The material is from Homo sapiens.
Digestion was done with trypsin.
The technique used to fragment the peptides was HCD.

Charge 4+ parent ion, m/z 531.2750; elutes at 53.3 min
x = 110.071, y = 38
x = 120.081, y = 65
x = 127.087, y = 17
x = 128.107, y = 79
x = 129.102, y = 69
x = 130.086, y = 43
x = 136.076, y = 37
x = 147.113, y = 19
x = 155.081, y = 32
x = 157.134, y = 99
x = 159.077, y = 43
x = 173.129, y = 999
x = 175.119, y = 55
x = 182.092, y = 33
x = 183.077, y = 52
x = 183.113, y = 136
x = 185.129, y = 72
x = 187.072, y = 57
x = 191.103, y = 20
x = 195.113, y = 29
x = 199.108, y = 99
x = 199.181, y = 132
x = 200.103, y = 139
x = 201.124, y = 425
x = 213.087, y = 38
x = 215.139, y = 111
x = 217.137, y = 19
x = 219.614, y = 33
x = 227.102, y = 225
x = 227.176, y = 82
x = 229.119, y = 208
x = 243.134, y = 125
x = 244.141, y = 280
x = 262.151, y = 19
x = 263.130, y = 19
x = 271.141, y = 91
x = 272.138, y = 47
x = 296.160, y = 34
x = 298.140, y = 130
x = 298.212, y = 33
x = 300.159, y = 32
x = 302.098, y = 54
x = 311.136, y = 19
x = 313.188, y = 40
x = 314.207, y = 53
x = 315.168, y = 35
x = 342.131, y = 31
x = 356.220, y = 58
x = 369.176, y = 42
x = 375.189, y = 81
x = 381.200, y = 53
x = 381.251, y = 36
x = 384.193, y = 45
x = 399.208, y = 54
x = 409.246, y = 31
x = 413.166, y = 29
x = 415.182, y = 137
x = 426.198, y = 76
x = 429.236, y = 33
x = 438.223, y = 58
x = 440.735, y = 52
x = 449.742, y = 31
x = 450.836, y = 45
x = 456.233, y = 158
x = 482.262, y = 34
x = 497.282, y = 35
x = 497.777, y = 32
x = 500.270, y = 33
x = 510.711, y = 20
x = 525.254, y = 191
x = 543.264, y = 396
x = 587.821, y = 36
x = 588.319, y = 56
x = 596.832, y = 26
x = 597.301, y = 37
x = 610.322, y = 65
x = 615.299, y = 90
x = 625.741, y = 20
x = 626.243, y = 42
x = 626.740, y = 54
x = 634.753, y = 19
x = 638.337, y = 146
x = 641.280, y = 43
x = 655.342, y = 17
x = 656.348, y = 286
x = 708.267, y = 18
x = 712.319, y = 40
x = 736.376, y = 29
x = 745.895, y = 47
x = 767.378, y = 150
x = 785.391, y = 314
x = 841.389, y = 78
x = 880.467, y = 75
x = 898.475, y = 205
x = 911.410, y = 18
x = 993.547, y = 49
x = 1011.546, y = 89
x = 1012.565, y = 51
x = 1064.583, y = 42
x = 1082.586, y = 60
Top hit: SILDADPEAQALLEISGHSR
Estimated confidence: 0.99
PTMs: none
Calculated monoisotopic mass: 2121.0702 Da
Precursor error: +0.3 ppm
Observed mass: 2121.071 Da
Annotation: imm H at 110.07; AL-CO internal at 157.13; DA-CO internal at 159.08; a2 at 173.13; y1 at 175.12; b2-H2O at 183.11; AL internal at 185.13; DA internal at 187.07; y3-H2O++ at 191.10; PE-CO internal at 199.11; IL-CO internal at 199.18; AQ internal at 200.10; b2 at 201.12; DP internal at 213.09; LE-CO internal at 215.14; y4-H2O++ at 219.61; PE internal at 227.10; IL internal at 227.18; LD internal at 229.12; LE internal at 243.13; y2-H2O at 244.14; y2 at 262.15; y5-H2O++ at 263.13; AQA internal at 271.14; y5++ at 272.14; PEA internal at 298.14; ALL internal at 298.21; y8+++ at 300.16; DAD internal at 302.10; QAL internal at 313.19; b3 at 314.21; DPE internal at 342.13; LLE internal at 356.22; y3-H2O at 381.20; y7-H2O++ at 384.19; y3 at 399.21; ADPE internal at 413.17; LDAD internal at 415.18; PEAQ internal at 426.20; b4 at 429.24; y4-H2O at 438.22; y8-H2O++ at 440.74; y8++ at 449.74; y4 at 456.23; b5-H2O at 482.26; y9-H2O++ at 497.28; y9-NH3++ at 497.78; b5 at 500.27; y5-H2O at 525.25; y5 at 543.26; y11-H2O++ at 596.83; PEAQAL internal at 610.32; b6 at 615.30; y6-H2O at 638.34; y6 at 656.35; y7-H2O at 767.38; y7 at 785.39; b8 at 841.39; y8-H2O at 880.47; y8 at 898.48; y9-H2O at 993.55; y9 at 1011.55; y10-H2O at 1064.58; y10 at 1082.59